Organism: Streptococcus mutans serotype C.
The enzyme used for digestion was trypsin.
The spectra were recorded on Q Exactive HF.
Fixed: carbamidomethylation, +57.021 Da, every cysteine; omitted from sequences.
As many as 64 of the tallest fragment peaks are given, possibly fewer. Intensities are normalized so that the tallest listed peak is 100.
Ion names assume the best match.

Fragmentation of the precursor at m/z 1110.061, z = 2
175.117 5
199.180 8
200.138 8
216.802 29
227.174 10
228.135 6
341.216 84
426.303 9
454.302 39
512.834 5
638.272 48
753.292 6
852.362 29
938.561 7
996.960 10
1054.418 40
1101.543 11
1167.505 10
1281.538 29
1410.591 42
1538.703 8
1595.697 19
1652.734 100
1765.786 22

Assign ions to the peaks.
y1 +R 175.117
y5 638.272
y6 +D 753.292
y7 +V 852.362
y9 +SD 1054.418
y10 +I 1167.505
y11 +N 1281.538
y12 +E 1410.591
y13 +K 1538.703
y14 +G 1595.697
y15 +G 1652.734
y16 +L 1765.786
y18++ +NL 996.960
b2 +II 227.174
b3 +N 341.216
b4 +L 454.302
b9 938.561
a2 199.180
a4 426.303
precursor-NH3++ 1101.543
int IN-CO 200.138
int IN 228.135

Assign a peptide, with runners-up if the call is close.
IINLLGGKENISDVDACMTR
Certainty: firm

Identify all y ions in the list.
y1, y5, y6, y7, y9, y10, y11, y12, y13, y14, y15, y16 and y18.

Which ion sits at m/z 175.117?
For m/z 175.117, the assignment is y1: the last residue (R), charge 1+.